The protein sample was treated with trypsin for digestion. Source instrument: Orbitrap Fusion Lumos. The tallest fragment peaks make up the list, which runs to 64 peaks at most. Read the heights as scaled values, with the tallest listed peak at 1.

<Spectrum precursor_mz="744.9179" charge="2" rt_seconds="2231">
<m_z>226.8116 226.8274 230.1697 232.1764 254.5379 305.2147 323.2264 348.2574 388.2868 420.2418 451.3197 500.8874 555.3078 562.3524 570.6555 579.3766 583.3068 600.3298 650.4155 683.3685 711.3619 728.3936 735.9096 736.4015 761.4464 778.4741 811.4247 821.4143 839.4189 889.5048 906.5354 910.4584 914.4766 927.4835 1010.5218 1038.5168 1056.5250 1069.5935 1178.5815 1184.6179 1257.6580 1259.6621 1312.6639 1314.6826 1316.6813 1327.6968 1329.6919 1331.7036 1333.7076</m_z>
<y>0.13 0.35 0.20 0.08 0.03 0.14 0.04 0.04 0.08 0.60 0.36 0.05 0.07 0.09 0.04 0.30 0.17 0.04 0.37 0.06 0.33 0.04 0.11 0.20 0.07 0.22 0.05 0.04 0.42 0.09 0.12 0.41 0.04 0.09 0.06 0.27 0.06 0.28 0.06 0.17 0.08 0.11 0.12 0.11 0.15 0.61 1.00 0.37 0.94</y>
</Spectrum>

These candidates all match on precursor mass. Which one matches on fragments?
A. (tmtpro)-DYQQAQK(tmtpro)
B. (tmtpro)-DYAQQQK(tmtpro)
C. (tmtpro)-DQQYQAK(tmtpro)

Answer: A

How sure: confident
Peak annotations:
* 451.3197 = y1
* 579.3766 = y2
* 650.4155 = y3
* 778.4741 = y4
* 906.5354 = y5
* 1069.5935 = y6
* 420.2418 = b1
* 583.3068 = b2
* 711.3619 = b3
* 839.4189 = b4
* 910.4584 = b5
* 1038.5168 = b6
* 562.3524 = y2-17
* 761.4464 = y4-17
* 889.5048 = y5-17
* 821.4143 = b4-18
* 555.3078 = a2
* 683.3685 = a3
* 811.4247 = a4
* 1010.5218 = a6
* 735.9096 = precursor-18(2+)
* 736.4015 = precursor-17(2+)
* 305.2147 = whole tag